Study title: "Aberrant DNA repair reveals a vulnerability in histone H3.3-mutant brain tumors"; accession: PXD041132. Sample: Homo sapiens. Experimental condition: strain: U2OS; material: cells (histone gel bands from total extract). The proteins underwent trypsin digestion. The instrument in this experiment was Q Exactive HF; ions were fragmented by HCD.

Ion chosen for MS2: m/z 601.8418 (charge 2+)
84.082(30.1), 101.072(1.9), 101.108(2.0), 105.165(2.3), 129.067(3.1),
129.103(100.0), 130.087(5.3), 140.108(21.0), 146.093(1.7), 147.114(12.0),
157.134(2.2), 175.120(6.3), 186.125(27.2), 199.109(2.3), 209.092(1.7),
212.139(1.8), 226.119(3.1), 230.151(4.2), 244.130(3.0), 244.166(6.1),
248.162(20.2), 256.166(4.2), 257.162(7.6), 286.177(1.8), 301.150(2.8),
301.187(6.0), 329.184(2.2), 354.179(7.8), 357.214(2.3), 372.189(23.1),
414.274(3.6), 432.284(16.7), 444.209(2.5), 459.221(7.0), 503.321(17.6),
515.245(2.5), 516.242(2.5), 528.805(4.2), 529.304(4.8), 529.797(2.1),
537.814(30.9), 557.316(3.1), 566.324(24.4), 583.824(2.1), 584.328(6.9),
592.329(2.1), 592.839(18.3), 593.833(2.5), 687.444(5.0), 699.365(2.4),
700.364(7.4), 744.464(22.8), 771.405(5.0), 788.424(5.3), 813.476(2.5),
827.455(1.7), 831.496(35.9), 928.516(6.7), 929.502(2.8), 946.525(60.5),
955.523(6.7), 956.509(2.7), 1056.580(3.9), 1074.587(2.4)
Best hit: KAGDITNK(prop)ATK, medium, 75% or KAGDITNAK(prop)TK, very low, 10%
Peak identities for the first candidate: imm K-NH3 = 84.082, a1 = 101.108, y1-H2O = 129.103, y1-NH3 = 130.087, y1 = 147.114, y2-H2O = 230.151, y2 = 248.162, b3 = 257.162, y3-H2O = 301.187, ITN internal = 329.184, b4-H2O = 354.179, K(prop)AT internal = 357.214, b4 = 372.189, DITN internal = 444.209, y4 = 503.321, precursor-H2O++ = 592.839, b7 = 700.364, y7 = 831.496, y8-H2O = 928.516, y8-NH3 = 929.502, y8 = 946.525, b9 = 955.523, b10 = 1056.580, y10 = 1074.587